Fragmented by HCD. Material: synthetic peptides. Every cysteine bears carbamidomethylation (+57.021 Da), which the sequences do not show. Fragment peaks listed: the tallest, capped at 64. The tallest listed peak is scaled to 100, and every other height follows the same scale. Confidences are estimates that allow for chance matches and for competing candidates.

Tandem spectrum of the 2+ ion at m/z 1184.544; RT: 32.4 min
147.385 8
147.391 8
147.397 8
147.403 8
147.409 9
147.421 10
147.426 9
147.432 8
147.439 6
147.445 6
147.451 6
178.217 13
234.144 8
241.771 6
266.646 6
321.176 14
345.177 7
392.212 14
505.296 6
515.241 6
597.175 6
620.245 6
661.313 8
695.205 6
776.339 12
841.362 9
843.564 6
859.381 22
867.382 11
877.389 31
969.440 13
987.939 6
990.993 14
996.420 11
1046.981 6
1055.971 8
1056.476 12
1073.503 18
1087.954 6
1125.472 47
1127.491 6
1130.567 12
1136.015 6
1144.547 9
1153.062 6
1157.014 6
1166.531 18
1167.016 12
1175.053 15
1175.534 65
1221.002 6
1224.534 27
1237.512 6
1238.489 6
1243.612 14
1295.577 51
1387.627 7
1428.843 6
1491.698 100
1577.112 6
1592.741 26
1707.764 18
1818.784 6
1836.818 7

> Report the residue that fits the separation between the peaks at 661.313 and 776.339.
Difference 115.026, in line with aspartate (D) (residue mass 115.027).

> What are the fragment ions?
234.14 y2; 321.18 y3; 345.18 b4; 392.21 y4; 505.30 y5; 515.24 b6-H2O; 661.31 b7; 776.34 b8; 859.38 b9-H2O; 867.38 y8; 877.39 b9; 996.42 y9; 1055.97 y20++; 1056.48 b11-NH3; 1073.50 b11; 1125.47 y10; 1144.55 b12; 1175.53 precursor-H2O++; 1224.53 y11; 1243.61 b13; 1295.58 y12; 1491.70 y14; 1592.74 y15; 1707.76 y16; 1818.78 y17-NH3

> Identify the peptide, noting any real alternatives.
GSISSTQDTPVAVEEDCSLASSK [99%]

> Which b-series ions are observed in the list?
b4, b7, b8, b9, b11, b12 and b13.

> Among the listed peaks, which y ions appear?
y2, y3, y4, y5, y8, y9, y10, y11, y12, y14, y15, y16 and y20.

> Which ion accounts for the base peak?
Ion y14 is the peak at m/z 1491.698: the last 14 residues (PVAVEEDCSLASSK), charge 1+.